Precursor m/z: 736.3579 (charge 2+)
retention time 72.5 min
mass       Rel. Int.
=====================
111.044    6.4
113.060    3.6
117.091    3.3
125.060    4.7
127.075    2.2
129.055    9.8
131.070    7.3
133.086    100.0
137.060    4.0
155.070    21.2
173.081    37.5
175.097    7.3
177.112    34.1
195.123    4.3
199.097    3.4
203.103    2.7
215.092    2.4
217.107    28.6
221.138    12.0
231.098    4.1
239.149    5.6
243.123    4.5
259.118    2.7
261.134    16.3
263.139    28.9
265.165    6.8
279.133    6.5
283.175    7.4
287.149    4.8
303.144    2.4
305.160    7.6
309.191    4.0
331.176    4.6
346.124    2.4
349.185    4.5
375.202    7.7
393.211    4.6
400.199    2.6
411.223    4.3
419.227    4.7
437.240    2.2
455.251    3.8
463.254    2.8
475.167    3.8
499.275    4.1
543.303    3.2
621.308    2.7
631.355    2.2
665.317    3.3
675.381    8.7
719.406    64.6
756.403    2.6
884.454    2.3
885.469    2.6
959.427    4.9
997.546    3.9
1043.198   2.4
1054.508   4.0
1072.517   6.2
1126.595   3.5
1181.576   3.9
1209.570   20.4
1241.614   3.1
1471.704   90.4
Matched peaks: a(2) (203.10); b(2) (231.10); y(2) (263.14); b(3) (346.12); y(3) (400.20); b(4) (475.17); y(8)^2 (499.28); y(10)^2 (621.31); y(6) (756.40); y(7) (884.45); b(8) (959.43); y(8) (997.55); b(9)-H2O (1054.51); b(9) (1072.52); y(9) (1126.60); a(10) (1181.58); b(10) (1209.57); y(10) (1241.61); parent (1471.70)
Proposed sequence: TEDELQDKIHPF [high, 90%]
Modifications: none | Chemical formula: C65H98N16O23 | Theoretical neutral mass: 1470.6991 Da | Error: +1.5 ppm | Explained intensity: 29% | Bond coverage: 8 of 11 | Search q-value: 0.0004 | From protein: Beta-casein (CSN2, P02666) | Protein's organism: Bos taurus | Residues whose order the peaks leave open: T1-E2, D7-K8, P11-F12

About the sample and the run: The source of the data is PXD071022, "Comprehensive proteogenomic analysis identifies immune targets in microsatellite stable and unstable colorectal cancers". Species of origin: Homo sapiens. Enzyme: none (no digestion step). Data acquired on Orbitrap Ascend.